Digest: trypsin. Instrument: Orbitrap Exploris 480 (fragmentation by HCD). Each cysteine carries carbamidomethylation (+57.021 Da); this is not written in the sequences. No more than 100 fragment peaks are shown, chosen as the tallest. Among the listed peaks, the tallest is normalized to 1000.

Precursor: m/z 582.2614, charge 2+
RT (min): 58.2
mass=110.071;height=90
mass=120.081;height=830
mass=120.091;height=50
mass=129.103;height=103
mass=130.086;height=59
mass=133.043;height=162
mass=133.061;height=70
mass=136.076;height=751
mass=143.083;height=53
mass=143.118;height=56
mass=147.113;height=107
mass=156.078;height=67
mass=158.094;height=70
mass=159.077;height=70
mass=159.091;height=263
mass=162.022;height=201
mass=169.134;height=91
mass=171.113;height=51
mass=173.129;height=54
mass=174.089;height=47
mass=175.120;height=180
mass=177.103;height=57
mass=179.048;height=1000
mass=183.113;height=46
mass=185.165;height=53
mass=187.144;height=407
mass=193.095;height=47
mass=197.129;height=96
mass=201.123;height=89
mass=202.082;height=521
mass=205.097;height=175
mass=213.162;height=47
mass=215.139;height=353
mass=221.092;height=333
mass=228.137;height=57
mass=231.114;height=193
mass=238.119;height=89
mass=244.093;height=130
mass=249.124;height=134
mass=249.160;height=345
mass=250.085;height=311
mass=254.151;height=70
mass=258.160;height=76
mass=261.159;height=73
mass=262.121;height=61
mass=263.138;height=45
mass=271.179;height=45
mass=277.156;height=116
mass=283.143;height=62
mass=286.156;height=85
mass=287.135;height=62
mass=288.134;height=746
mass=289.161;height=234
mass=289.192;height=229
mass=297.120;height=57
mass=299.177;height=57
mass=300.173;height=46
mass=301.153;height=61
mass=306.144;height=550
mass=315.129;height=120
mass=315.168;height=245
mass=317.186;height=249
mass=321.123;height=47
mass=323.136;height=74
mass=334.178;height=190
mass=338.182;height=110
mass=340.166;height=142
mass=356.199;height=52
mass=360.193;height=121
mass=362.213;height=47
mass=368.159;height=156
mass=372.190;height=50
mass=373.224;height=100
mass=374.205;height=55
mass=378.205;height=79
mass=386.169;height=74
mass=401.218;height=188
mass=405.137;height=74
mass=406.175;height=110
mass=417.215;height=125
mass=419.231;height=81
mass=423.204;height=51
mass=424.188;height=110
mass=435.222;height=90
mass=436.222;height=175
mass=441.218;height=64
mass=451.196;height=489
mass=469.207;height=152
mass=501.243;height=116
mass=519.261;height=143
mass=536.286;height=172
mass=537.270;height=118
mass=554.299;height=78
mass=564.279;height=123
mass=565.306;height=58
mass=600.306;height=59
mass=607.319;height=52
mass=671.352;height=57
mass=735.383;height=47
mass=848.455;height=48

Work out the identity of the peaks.
- 133.043: immonium C(cam)
- 159.091: immonium W
- 174.089: a2
- 179.048: y1
- 202.082: b2
- 250.085: y2
- 315.168: b3
- 321.123: y3
- 501.243: b4
- 671.352: b6

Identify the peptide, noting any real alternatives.
* SNIWVAGDAAC (confidence 0.99)

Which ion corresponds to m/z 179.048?
Peak at m/z 179.048, assigned y1: the last residue (C), charge 1+.

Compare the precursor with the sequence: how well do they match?
The calculated m/z is 582.2611, so the error is +0.5 ppm.

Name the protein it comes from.
Apoptosis-inducing factor 1, mitochondrial (AIFM1, O95831), residues 431 to 441.

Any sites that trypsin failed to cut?
None present.